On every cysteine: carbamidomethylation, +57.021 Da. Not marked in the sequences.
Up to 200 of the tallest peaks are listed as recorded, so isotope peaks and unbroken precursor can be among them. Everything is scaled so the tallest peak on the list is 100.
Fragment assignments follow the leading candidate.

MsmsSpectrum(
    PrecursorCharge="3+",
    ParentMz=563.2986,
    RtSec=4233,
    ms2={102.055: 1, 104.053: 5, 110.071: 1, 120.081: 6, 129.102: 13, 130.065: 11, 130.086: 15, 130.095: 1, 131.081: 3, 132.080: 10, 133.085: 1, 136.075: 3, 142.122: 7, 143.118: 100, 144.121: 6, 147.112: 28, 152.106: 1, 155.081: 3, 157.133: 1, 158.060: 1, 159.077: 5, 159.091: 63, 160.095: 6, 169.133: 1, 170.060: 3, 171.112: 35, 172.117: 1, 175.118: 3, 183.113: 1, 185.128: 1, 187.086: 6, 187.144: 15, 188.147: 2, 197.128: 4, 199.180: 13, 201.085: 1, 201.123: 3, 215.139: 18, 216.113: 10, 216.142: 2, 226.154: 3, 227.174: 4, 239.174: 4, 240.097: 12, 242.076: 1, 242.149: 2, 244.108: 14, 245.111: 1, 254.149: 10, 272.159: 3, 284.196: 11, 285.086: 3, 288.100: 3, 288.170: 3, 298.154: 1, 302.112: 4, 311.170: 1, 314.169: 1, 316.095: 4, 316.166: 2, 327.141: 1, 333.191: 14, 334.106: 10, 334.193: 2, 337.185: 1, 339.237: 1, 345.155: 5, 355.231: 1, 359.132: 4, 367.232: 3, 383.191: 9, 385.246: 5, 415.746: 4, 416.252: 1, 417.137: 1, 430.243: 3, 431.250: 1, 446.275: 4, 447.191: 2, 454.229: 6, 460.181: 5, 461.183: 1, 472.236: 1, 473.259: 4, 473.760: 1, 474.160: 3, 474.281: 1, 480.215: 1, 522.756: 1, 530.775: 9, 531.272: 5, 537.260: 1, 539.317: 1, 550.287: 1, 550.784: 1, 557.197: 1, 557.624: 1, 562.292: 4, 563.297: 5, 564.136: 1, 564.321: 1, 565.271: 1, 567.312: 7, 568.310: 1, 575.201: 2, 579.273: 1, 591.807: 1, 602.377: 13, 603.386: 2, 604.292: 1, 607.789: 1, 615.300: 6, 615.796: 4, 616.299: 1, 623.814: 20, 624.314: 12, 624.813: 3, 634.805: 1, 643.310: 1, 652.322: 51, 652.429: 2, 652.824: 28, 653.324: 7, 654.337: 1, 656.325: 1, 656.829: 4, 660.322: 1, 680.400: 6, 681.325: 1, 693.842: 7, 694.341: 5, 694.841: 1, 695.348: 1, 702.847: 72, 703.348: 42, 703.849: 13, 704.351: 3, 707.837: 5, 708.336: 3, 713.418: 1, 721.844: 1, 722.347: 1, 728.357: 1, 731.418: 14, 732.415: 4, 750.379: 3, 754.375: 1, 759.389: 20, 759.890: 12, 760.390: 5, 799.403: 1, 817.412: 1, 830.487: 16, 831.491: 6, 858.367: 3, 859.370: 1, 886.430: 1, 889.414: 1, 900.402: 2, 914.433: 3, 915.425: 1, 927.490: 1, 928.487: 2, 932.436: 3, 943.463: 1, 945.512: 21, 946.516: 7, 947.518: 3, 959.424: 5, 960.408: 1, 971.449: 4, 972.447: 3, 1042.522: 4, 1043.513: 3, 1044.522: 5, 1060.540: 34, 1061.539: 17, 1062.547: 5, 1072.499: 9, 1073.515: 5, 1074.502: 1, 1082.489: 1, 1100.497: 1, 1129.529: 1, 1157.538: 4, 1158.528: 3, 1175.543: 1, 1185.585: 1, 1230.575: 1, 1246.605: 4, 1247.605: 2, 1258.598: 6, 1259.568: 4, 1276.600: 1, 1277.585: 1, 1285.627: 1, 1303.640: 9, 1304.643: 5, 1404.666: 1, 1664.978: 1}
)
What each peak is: 147.112 -> y1; 333.191 -> y2; 446.275 -> y3; 602.377 -> y4; 731.418 -> y5; 830.487 -> y6; 415.746 -> y6^2+; 945.512 -> y7; 473.259 -> y7^2+; 1060.540 -> y8; 530.775 -> y8^2+; 623.814 -> y9^2+; 1303.640 -> y10; 652.322 -> y10^2+; 702.847 -> y11^2+; 759.389 -> y12^2+; 171.112 -> b2; 284.196 -> b3; 385.246 -> b4; 129.102 -> y1-H2O; 130.086 -> y1-NH3; 316.166 -> y2-NH3; 928.487 -> y7-NH3; 1042.522 -> y8-H2O; 615.300 -> y9-NH3^2+; 1285.627 -> y10-H2O; 693.842 -> y11-H2O^2+; 750.379 -> y12-H2O^2+; 367.232 -> b4-H2O; 143.118 -> a2; 557.624 -> precursor-NH3^3+; 563.297 -> precursor^3+; 131.081 -> internal TG-CO; 159.077 -> internal TG; 187.144 -> internal IT-CO; 197.128 -> internal IT-H2O; 199.180 -> internal LI-CO; 215.139 -> internal IT; 216.113 -> internal GW-CO; 227.174 -> internal LI; 244.108 -> internal GW; 254.149 -> internal ITG-H2O; 272.159 -> internal ITG; 302.112 -> internal WD; 345.155 -> internal TGW; 359.132 -> internal GWD; 417.137 -> internal WDD; 460.181 -> internal TGWD; 474.160 -> internal GWDD; 102.055 -> imm(E); 159.091 -> imm(W); 144.121 -> a2 iso1; 160.095 -> imm(W) iso1; 172.117 -> b2 iso1; 188.147 -> internal IT-CO iso1; 216.142 -> internal IT iso1; 245.111 -> internal GW iso1; 334.193 -> y2 iso1; 461.183 -> internal TGWD iso1; 473.760 -> y7^2+ iso1; 531.272 -> y8^2+ iso1; 603.386 -> y4 iso1; 615.796 -> y9-NH3^2+ iso1; 616.299 -> y9-NH3^2+ iso2; 624.314 -> y9^2+ iso1; 624.813 -> y9^2+ iso2; 652.824 -> y10^2+ iso1; 653.324 -> y10^2+ iso2; 694.341 -> y11-H2O^2+ iso1; 694.841 -> y11-H2O^2+ iso2; 695.348 -> y11-H2O^2+ iso3; 703.348 -> y11^2+ iso1; 703.849 -> y11^2+ iso2; 704.351 -> y11^2+ iso3; 732.415 -> y5 iso1; 759.890 -> y12^2+ iso1; 760.390 -> y12^2+ iso2; 831.491 -> y6 iso1; 946.516 -> y7 iso1; 947.518 -> y7 iso2; 1061.539 -> y8 iso1; 1062.547 -> y8 iso2; 1304.643 -> y10 iso1
Best match: GLITGWDDVERLWK, near certain
Modified residues: none | Molecular formula: C78H118N20O22 | Precursor mass error: +0.6 ppm | Explained intensity: 76% | Bonds covered: 12 of 13 | Source protein: Actin-related protein T2 (ACTRT2, Q8TDY3) | Residues: 78-91 | Species: Homo sapiens | Neutral mass: 1686.874 Da | Residues the ladder does not order: G1-L2

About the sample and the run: The sample was taken from Homo sapiens. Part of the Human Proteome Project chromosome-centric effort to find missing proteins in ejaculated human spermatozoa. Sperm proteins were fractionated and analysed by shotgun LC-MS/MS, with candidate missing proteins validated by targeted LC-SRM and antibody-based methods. Recorded for this sample: material: ejaculated spermatozoa. Proteins were digested with trypsin. The peptide ions were fragmented by HCD.